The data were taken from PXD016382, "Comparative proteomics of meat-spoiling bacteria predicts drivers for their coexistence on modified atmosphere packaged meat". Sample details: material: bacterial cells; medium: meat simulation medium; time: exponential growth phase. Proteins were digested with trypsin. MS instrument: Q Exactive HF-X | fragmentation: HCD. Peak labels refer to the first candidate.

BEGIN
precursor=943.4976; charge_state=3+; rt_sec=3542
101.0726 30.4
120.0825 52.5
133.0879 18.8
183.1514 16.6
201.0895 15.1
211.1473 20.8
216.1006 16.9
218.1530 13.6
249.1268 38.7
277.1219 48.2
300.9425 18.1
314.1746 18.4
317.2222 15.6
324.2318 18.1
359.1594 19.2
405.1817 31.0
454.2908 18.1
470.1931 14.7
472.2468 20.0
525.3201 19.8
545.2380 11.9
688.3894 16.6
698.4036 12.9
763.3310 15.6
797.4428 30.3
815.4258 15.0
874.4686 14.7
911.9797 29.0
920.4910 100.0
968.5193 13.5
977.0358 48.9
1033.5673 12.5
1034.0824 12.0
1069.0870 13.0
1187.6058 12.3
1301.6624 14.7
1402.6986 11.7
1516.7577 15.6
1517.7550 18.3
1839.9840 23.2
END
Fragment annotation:
218.1530  y2
317.2222  y3
454.2908  y4
525.3201  y5
688.3894  y6
874.4686  y7
1187.6058  y10
1301.6624  y11
1402.6986  y12
1516.7577  y13
815.4258  y14++
1839.9840  y16
920.4910  y16++
977.0358  y17++
1033.5673  y18++
1069.0870  y19++
277.1219  b2
405.1817  b3
763.3310  b7
911.9797  y16-NH3++
968.5193  y17-NH3++
545.2380  b5-H2O
249.1268  a2
183.1514  internal LP-CO
201.0895  internal AE
211.1473  internal LP
216.1006  internal QS
314.1746  internal EAI
324.2318  internal ILP
359.1594  internal SAEA
101.0726  imm. Q
120.0825  imm. F
1517.7550  y13 isotope
Best match: FEQSAEAILPILNTNGQQWYAHVAK
Probability: 99%
Competing matches: none
Mods: none; Molecular formula: C129H194N34O38; Share of listed intensity explained: 86%; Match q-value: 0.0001; Precursor neutral mass: 2827.471 Da; Order taken from the database: F1-E2, S4-E6, P10-I11, G16-Q18, A24-K25